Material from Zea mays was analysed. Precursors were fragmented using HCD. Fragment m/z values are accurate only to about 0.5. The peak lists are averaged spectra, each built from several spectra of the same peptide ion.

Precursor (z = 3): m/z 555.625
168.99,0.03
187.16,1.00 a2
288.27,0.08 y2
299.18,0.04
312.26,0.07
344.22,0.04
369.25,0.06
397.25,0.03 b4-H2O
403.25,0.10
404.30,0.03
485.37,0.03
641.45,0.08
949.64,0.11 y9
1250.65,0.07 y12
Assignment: TLVTEGDLDAAPGHLR
Assignment confidence: 60%
Could also be: another sequence or form (40%)